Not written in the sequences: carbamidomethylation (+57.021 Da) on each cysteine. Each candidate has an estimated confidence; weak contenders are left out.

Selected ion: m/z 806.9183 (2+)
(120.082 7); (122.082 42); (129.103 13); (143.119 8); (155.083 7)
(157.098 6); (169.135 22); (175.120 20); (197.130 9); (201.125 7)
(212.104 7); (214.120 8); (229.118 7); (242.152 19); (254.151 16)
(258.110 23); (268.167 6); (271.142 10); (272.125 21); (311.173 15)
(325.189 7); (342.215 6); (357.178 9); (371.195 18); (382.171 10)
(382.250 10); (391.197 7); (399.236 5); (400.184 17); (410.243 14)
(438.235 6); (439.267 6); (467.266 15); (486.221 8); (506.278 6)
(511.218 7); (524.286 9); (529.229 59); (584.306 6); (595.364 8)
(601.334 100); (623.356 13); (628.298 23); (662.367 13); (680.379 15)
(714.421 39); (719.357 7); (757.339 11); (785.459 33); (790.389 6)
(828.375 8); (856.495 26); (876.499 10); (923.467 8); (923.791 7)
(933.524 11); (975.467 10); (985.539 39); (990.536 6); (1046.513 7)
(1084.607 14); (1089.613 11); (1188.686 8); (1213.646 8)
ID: (+43.01)-DLQEVEAALPITDR [85%]
Mods: carbamylation on the N-terminus; Formula: C68H113N19O26; Theoretical neutral mass: 1611.8104 Da; Error: +7.2 ppm; Share of listed intensity explained: 57%
Explained peaks:
y1	175.120
int EV-CO	201.125
int EV	229.118
int LQ	242.152
int QE	258.110
b2	272.125
int QEV	357.178
int LQE	371.195
b3-H2O	382.171
y3	391.197
b3	400.184
int QEVE	486.221
b4-H2O	511.218
b4	529.229
y5-NH3	584.306
y5	601.334
b5	628.298
y6	714.421
b6	757.339
y7	785.459
b7	828.375
y8	856.495
y9	985.539
y10	1084.607
y11	1213.646

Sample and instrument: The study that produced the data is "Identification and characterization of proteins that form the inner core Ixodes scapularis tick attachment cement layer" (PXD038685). The study covers Ixodes scapularis and Oryctolagus cuniculus. Sample details: extract: urea protein extract, trypsin digest. Proteolysis was carried out with trypsin. MS/MS acquired on Q Exactive HF.